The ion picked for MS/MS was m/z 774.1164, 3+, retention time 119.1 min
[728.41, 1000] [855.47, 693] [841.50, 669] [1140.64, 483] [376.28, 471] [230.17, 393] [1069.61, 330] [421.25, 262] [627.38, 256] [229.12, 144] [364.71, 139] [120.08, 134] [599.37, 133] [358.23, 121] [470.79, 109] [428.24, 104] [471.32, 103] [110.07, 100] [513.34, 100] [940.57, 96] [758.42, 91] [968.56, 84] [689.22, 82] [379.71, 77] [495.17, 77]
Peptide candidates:
#1 (tmt)-QIQELVEAIVLPMNHK(tmt) 99%
Chemical formula: C99[13C]8H180N24[15N]2O28S | Calculated mass: 2319.3390 Da | Error: -5.0 ppm | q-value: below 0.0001 | From protein: 26S proteasome regulatory subunit 6A isoform X1 (psmc3, A0A0R4ILA8) | Position in protein: 182-197 | Protein's organism: Danio rerio | Observed mass: 2319.327 Da | Residues whose order the peaks leave open: I9-V10
Annotated peaks:
m/z 376.28: y(1)
m/z 513.34: y(2)
m/z 627.38: y(3)
m/z 758.42: y(4)
m/z 379.71: y(4)(2+)
m/z 855.47: y(5)
m/z 428.24: y(5)(2+)
m/z 968.56: y(6)
m/z 358.23: b(1)
m/z 471.32: b(2)
m/z 599.37: b(3)
m/z 728.41: b(4)
m/z 841.50: b(5)
m/z 940.57: b(6)
m/z 1069.61: b(7)
m/z 1140.64: b(8)
m/z 229.12: int. VE
m/z 110.07: immonium H
m/z 230.17: cleaved tag

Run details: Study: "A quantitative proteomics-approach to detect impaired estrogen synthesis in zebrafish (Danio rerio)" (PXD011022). The sample material stems from Danio rerio. Conditions of this sample: material: testis; time: 21 days exposure. The proteins were cleaved with trypsin. Instrument for these spectra: Q Exactive.